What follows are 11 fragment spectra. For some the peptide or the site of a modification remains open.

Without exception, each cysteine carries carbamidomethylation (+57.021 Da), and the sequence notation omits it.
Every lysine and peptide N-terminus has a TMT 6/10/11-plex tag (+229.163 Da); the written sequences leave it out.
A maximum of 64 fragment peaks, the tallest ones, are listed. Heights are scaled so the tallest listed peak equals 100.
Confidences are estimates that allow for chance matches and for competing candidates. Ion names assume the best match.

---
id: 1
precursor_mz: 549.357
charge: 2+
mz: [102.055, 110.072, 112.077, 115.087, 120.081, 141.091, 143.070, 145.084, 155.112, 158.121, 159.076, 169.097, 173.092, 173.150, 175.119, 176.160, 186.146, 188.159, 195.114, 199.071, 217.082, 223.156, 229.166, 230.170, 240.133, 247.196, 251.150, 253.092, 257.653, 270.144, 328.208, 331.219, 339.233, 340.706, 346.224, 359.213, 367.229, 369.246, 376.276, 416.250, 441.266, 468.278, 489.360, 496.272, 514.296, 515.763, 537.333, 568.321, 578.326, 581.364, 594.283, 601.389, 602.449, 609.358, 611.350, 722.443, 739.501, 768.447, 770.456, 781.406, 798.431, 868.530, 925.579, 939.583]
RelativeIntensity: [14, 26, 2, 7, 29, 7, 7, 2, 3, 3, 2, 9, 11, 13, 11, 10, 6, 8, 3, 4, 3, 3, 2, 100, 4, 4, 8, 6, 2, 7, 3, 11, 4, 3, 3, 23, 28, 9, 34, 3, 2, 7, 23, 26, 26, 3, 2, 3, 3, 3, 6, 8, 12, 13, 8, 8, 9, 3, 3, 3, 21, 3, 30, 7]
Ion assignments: nothing assigned
Possible sequences: unassigned

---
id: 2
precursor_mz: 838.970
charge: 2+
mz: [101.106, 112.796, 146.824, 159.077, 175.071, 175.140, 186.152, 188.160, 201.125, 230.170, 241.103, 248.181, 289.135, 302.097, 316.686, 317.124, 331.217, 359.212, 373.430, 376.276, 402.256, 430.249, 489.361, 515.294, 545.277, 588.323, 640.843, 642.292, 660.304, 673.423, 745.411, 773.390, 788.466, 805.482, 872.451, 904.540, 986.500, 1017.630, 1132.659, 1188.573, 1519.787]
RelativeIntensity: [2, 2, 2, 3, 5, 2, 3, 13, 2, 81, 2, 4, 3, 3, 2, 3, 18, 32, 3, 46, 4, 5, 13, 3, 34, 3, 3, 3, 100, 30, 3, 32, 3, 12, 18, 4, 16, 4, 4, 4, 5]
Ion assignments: nothing assigned
Possible sequences: no confident match

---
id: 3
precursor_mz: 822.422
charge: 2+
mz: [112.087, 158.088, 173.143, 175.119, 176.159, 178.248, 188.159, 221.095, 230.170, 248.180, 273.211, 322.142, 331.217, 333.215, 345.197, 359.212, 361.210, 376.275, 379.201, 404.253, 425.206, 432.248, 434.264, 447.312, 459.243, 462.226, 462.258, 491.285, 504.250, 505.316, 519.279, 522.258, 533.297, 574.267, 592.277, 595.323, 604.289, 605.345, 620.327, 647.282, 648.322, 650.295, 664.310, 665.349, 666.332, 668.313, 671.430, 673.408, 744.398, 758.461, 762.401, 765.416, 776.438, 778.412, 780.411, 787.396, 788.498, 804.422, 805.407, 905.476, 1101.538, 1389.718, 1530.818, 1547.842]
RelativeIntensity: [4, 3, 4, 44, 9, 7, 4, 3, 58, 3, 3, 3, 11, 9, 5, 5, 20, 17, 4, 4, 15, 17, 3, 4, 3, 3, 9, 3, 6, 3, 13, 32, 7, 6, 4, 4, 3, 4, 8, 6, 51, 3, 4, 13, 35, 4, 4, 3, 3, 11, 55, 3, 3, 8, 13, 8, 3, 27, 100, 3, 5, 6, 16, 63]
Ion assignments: nothing assigned
Possible sequences: none found

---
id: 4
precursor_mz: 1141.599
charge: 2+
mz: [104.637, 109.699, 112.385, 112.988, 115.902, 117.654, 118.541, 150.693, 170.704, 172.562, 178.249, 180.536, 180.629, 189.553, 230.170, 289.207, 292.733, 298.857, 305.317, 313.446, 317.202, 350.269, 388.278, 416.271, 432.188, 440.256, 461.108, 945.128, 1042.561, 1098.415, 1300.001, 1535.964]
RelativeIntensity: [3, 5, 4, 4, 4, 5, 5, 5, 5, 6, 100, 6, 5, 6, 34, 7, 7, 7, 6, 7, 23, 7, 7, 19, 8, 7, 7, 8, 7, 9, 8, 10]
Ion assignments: nothing assigned
Possible sequences: none found

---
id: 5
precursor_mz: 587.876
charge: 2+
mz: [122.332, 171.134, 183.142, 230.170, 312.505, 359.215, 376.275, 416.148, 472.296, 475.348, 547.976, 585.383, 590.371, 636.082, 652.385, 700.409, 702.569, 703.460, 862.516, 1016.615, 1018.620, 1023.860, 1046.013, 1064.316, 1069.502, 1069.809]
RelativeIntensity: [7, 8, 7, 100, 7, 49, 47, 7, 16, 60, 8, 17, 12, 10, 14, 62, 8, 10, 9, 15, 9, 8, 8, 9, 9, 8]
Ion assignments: nothing assigned
Possible sequences: none found

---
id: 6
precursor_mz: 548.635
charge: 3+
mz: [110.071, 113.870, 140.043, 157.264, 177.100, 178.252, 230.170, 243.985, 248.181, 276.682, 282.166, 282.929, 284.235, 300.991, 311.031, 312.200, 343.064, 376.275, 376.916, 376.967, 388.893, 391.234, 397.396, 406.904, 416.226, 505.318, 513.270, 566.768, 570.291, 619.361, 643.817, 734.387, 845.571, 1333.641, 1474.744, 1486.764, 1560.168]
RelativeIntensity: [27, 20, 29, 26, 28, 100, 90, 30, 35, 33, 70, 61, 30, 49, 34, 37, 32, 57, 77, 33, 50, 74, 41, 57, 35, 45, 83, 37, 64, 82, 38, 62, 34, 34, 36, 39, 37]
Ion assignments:
y1 +K 376.275
y2 +E 505.318
y3 +N 619.361
y4 +D 734.387
b8++ 513.270
b9++ +N 570.291
b3-NH3++ 282.166
imm H 110.071
whole tag 230.170
Possible sequences:
1. RGHAGTTDNEK (confidence 60%)
2. something unlisted (confidence 40%)

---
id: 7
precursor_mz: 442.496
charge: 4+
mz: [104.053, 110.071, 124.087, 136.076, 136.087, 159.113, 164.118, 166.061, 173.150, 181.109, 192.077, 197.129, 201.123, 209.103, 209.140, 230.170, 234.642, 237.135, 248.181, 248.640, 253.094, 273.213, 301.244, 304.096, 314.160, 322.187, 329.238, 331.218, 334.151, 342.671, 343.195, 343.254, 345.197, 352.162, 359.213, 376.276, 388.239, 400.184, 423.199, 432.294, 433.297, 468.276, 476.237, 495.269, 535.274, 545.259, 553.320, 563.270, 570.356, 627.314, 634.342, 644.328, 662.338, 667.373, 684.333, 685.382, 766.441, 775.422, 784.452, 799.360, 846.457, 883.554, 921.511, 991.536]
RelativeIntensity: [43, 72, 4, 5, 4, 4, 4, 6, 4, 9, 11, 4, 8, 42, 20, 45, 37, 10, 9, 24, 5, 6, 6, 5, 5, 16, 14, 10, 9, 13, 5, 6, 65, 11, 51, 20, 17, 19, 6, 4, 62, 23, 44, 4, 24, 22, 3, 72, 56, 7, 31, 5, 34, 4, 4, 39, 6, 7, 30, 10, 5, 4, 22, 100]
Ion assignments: nothing assigned
Possible sequences: no peptide assigned

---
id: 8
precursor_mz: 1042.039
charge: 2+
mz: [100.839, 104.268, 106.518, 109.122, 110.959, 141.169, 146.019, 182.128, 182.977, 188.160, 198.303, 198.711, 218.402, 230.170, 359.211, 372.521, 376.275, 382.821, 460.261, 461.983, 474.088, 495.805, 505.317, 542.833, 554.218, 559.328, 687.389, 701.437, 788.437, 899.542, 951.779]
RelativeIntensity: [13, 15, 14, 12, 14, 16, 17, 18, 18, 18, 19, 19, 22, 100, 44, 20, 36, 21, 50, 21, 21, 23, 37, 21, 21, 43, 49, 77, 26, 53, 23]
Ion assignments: nothing assigned
Possible sequences: not identified

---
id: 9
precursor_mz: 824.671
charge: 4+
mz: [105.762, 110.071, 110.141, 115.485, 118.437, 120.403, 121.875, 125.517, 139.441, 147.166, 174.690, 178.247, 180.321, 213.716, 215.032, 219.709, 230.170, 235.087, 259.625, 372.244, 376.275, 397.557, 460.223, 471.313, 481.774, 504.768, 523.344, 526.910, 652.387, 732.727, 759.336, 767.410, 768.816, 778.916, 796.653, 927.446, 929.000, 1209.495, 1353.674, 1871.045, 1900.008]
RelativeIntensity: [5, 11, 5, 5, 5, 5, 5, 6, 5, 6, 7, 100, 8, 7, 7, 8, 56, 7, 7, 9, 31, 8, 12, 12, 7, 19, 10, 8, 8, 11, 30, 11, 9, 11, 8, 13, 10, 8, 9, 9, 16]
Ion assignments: nothing assigned
Possible sequences: unassigned

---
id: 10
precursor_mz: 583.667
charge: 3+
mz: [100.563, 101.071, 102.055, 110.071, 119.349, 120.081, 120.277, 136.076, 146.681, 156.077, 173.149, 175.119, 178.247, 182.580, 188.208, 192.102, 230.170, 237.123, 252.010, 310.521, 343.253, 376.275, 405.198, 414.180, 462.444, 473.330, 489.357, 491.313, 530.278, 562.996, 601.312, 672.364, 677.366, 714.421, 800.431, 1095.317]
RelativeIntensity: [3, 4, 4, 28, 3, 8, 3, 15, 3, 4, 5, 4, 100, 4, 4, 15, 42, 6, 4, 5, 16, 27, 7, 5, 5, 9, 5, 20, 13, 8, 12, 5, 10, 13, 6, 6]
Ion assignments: nothing assigned
Possible sequences: not identified

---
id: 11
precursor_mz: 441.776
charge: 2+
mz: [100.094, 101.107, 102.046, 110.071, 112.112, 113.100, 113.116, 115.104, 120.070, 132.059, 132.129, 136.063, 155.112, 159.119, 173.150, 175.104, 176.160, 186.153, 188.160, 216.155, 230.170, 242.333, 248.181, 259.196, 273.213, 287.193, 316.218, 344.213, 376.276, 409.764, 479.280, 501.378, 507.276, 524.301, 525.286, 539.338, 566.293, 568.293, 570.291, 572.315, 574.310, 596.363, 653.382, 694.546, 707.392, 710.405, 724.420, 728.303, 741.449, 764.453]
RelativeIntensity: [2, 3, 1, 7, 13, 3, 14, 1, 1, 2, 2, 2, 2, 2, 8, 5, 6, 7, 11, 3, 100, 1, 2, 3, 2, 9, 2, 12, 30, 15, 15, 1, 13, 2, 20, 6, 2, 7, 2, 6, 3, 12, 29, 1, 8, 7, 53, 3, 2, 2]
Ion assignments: nothing assigned
Possible sequences: none found

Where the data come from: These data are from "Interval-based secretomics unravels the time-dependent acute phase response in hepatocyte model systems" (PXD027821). The sample originates from Homo sapiens. The study measures time-resolved protein secretion of the hepatocyte cell lines HepG2 and HepaRG after acute-phase stimulation with IL1b or IL6, using short serum-free collection windows over several days. It also tests ADAM and matrix metalloprotease inhibitors, such as TAPI-0, for their effect on cell surface shedding. Samples were multiplexed with TMT labels. Proteolysis was carried out with trypsin. Measurements were performed with Q Exactive as the instrument.